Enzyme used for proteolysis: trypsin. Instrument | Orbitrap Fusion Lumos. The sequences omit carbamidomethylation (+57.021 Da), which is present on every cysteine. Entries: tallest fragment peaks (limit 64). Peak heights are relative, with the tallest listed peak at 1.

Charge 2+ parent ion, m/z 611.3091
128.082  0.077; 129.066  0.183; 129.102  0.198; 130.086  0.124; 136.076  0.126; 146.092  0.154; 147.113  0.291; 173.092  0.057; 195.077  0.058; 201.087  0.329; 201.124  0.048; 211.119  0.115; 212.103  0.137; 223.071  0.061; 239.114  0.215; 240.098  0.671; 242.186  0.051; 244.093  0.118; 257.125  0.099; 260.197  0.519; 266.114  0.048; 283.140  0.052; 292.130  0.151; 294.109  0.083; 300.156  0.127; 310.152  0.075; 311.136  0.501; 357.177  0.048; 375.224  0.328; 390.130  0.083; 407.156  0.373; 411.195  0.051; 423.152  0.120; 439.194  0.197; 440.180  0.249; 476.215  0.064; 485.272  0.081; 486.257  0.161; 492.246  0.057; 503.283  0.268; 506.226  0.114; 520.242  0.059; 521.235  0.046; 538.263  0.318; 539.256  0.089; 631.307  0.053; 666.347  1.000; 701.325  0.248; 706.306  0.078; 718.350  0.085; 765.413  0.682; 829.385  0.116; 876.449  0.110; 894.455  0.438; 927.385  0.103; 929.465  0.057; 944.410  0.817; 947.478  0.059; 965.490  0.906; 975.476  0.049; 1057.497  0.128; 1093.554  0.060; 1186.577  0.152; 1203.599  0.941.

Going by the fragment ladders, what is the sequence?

The precursor m/z of 611.3091 at charge 2+ translates to a neutral mass of 1220.604 Da.

y fragments, read from the C-terminus, starting with one water and one proton (19.018):
y1 147.113: +128.095 = K
y2 260.197: +113.084 = L/I
y3 375.224: +115.027 = D
y4 503.283: +128.059 = Q
y5 666.347: +163.064 = Y
y6 765.413: +99.066 = V
y7 894.455: +129.042 = E
y8 965.490: +71.035 = A
y9 1093.554: +128.064 = Q
Final y -> MH+: 128.06 = Q

With a calculated mass of 1220.604 Da, QQAEVYQDLK is the matched peptide. The masses do not tell L from I, so that choice is not read from the ladders.

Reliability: 99%
Interpreted peaks: y1+ = 147.113, y2+ = 260.197, y3+ = 375.224, y4+ = 503.283, y5+ = 666.347, y6+ = 765.413, y7+ = 894.455, y8+ = 965.490, y9+ = 1093.554, b2+ = 257.125, y1-H2O+ = 129.102, y1-NH3+ = 130.086, y2-H2O+ = 242.186, y4-H2O+ = 485.272, y4-NH3+ = 486.257, y7-H2O+ = 876.449, y8-H2O+ = 947.478, b2-H2O+ = 239.114, b2-NH3+ = 240.098, b3-H2O+ = 310.152, b3-NH3+ = 311.136, b4-H2O+ = 439.194, b4-NH3+ = 440.180, b5-H2O+ = 538.263, b6-H2O+ = 701.325, b7-H2O+ = 829.385, b8-H2O+ = 944.410, b9-H2O+ = 1057.497, int AE-CO = 173.092, int AE = 201.087, int QD = 244.093, int YQ = 292.130, int AEV = 300.156, int QDL = 357.177, int YQD = 407.156, int VYQD = 506.226, int EVYQ = 520.242, immonium Y = 136.076